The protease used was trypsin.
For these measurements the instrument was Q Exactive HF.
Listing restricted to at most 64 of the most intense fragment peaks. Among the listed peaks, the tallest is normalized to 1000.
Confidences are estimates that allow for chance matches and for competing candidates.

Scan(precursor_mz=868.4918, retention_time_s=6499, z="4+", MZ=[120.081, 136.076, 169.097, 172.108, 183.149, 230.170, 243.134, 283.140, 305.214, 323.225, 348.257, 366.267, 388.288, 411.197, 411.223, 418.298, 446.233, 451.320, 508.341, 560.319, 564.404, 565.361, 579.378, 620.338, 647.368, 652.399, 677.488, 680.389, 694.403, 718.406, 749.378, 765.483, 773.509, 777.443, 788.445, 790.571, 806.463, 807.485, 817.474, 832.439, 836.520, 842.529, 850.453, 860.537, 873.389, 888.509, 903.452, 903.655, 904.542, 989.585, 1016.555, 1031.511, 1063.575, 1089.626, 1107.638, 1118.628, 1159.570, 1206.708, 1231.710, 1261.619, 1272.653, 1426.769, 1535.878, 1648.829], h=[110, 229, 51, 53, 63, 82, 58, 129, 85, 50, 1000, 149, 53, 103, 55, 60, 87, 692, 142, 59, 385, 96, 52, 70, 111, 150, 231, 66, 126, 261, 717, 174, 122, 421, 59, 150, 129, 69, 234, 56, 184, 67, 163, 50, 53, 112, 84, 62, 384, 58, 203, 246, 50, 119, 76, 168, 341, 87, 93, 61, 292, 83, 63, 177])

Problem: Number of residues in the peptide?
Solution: Its length is 25 residues.

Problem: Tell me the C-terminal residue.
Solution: K, lysine.

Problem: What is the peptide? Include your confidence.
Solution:
1. (+304.21)-WEEPGQQLYNVEATSYALLALLLLK(+304.21) (prob. 99%)

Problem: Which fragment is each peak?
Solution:
Y immonium: 136.076
internal PGQ: 283.140
intact tag: 305.214
internal PGQQ: 411.197
y1: 451.320
y2: 564.404
b2: 620.338
y3: 677.488
b3: 749.378
y4: 790.571
b5: 903.452
y5: 903.655
b6: 1031.511
b7: 1159.570
b8: 1272.653
b11: 1648.829

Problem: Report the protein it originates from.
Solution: Complement C3 (C3, P01026), residues 1220 to 1244.

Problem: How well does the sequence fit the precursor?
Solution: Error +0.7 ppm vs. calculated m/z 868.4912.